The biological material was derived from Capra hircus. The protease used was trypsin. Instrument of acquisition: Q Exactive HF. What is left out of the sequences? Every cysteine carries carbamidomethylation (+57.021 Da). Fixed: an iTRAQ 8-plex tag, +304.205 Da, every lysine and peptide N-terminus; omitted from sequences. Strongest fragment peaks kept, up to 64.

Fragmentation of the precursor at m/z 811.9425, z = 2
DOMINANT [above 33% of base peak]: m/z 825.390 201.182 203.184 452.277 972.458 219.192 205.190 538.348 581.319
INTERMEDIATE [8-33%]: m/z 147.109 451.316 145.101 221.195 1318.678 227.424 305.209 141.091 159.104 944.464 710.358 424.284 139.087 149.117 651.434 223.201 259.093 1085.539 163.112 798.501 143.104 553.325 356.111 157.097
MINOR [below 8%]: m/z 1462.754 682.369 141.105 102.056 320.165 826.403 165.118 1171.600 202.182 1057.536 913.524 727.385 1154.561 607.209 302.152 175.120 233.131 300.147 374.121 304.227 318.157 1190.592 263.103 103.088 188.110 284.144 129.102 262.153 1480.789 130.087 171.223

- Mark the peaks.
  102.06 Imm-E
305.21 tag ion
424.28 a1
451.32 y1
452.28 b1
538.35 y2
553.33 a2
581.32 b2
651.43 y3
682.37 a3
710.36 b3
798.50 y4
825.39 b4
913.52 y5
944.46 a5
972.46 b5
1085.54 b6
1154.56 b7-H2O
1171.60 y7

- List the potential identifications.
  FEEDFISK
Conf.: 0.99

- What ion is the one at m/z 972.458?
  m/z 972.458 corresponds to b5, i.e. the first 5 residues (FEEDF), charge 1+.

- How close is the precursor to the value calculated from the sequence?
  A theoretical m/z of 811.9479 puts the error at -6.7 ppm.